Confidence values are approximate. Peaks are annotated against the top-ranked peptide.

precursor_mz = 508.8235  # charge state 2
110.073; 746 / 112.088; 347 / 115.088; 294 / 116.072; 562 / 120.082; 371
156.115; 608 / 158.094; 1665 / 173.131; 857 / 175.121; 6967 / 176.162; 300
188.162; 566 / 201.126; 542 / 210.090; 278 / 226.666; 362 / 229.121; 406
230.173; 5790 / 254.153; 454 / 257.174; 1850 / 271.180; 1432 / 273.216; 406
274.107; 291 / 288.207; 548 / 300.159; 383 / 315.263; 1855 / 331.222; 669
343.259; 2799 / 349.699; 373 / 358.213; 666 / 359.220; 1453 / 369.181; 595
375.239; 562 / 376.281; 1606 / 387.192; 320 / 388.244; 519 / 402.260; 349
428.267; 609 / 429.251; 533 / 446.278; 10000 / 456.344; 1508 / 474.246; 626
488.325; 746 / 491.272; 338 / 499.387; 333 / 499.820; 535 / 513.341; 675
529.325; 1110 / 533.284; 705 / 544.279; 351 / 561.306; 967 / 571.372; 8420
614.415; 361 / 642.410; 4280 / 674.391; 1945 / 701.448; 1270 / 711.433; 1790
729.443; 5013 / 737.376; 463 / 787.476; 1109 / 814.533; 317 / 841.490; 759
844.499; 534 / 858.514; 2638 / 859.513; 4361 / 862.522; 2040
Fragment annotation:
| m/z | ion |
|---|---|
| 175.121 | y1+ +R |
| 288.207 | y2+ +I |
| 375.239 | y3+ +S |
| 446.278 | y4+ +A |
| 561.306 | y5+ +D |
| 674.391 | y6+ +L |
| 343.259 | b1+ +[+229.1629]-L |
| 456.344 | b2+ +L |
| 571.372 | b3+ +D |
| 642.410 | b4+ +A |
| 729.443 | b5+ +S |
| 158.094 | y1-NH3+ |
| 271.180 | y2-NH3+ |
| 358.213 | y3-NH3+ |
| 428.267 | y4-H2O+ |
| 429.251 | y4-NH3+ |
| 544.279 | y5-NH3+ |
| 711.433 | b5-H2O+ |
| 315.263 | a1+ |
| 614.415 | a4+ |
| 701.448 | a5+ |
| 499.820 | prec-H2O++ |
| 173.131 | int SI-CO |
| 201.126 | int SI |
| 229.121 | int LD |
| 274.107 | int DAS |
| 300.159 | int LDA |
| 387.192 | int LDAS |
| 112.088 | imm. R-NH3 |
| 230.173 | whole tag |
Putative peptide: [+229.1629]-LLDASIR - 80%; or [+229.1629]-ILDASIR - 15%
The I/L forms fit the peaks equally well.
Precursor neutral mass: 1015.632 Da

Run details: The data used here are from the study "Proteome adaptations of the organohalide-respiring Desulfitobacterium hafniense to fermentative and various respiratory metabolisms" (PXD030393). The sample under study is from Desulfitobacterium hafniense DCB-2. The sample: strain: DCB-2; material: cells; extract: OFF-Gel peptide fraction; fraction: 05. Peptides were produced with trypsin as the protease. Acquisition: HCD on Orbitrap Fusion Lumos.